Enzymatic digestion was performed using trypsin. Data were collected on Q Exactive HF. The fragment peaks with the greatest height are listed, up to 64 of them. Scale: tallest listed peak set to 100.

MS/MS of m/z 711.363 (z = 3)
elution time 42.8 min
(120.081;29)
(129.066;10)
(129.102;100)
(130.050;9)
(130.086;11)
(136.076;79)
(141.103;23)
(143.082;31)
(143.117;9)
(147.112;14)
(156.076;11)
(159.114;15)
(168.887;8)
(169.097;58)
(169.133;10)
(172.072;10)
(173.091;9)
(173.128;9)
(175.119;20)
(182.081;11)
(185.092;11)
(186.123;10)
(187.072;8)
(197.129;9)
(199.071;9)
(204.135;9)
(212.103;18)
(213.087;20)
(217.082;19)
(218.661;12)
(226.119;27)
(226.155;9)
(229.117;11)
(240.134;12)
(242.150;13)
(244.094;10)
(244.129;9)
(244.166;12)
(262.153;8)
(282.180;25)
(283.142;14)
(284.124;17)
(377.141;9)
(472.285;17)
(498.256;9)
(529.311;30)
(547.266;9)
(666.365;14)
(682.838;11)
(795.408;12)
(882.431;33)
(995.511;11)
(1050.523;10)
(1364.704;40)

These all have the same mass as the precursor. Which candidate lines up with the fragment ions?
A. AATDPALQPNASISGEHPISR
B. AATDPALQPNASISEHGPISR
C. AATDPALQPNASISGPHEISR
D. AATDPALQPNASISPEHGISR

B, which is AATDPALQPNASISEHGPISR.

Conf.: very strong, 99%
Ions assigned:
143.082	b2+
175.119	y1+
226.119	b3-H2O+
244.129	b3+
262.153	y2+
282.180	internal PAL
283.142	internal PNA
284.124	internal DPA
472.285	y4+
529.311	y5+
666.365	y6+
682.838	y13++
795.408	y7+
882.431	y8+
995.511	y9+
1050.523	b11+
1364.704	y13+